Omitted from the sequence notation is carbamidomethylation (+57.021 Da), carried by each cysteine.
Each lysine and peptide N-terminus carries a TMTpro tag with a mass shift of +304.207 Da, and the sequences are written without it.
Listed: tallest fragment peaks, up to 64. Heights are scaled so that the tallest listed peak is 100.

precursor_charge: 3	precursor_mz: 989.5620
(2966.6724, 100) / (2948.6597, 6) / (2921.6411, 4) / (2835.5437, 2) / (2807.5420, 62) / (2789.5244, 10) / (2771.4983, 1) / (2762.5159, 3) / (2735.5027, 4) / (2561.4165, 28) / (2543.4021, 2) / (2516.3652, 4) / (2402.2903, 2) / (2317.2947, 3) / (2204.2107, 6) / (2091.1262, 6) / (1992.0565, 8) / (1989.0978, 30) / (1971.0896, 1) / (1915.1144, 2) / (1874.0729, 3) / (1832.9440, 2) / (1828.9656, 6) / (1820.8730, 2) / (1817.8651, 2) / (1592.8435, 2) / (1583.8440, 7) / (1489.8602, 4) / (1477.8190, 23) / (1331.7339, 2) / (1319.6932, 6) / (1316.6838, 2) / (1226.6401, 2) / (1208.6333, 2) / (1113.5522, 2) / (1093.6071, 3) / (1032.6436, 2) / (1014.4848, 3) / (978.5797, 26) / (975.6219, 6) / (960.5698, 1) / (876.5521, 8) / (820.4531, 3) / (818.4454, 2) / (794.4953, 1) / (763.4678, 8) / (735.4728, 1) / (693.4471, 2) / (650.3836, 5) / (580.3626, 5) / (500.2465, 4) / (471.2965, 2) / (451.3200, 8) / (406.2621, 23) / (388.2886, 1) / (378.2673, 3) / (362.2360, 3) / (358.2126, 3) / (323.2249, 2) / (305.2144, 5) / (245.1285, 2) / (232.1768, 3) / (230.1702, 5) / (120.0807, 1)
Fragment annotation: y1 +K (451.3200), y2 +E (580.3626), y3 +I (693.4471), y4 +T (794.4953), y6 +PS (978.5797), y7 +D (1093.6071), y8 +D (1208.6333), y10 +LR (1477.8190), y11 +D (1592.8435), y15 (1992.0565), y16 +V (2091.1262), y17 +L (2204.2107), y18 +L (2317.2947), y20 +PF (2561.4165), b1 +T (406.2621), b3 +PF (650.3836), b4 +L (763.4678), b5 +L (876.5521), b6 +V (975.6219), b7 +G (1032.6436), b11 (1489.8602), b14 +LRD (1874.0729), b15 +D (1989.0978), b20 (2516.3652), y6-H2O (960.5698), y20-H2O (2543.4021), b15-H2O (1971.0896), a1 (378.2673), a4 (735.4728), precursor (2966.6724), internal-PF (245.1285), internal-PFL (358.2126), internal-PFLL (471.2965), internal-DLRD (500.2465), imm. F (120.0807), cleaved tag (305.2144)
Candidate: TPFLLVGTQIDLRDDPSTIEK
Match confidence: 99%
Alternative assignments: none
Modifications: only the fixed ones | Formula: C121[13C]14H222N28[15N]4O41 | Monoisotopic mass: 2965.6621 Da | Precursor error: +0.7 ppm | Backbone bonds with an ion: 15 of 20 | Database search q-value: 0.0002 | Organism: Rattus norvegicus

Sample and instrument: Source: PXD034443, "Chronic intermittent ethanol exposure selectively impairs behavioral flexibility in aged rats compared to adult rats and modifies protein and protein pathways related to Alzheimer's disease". Taxon: Rattus norvegicus. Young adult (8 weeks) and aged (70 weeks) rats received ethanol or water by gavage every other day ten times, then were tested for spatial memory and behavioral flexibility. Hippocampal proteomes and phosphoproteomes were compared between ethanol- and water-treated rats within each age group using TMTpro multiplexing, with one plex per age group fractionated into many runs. Conditions of this sample: material: hippocampus; time: aged (70 weeks old at start); tmt mix: ethanol gavage and water gavage rats; fraction: 10. The digestion used trypsin. The data come from Q Exactive HF.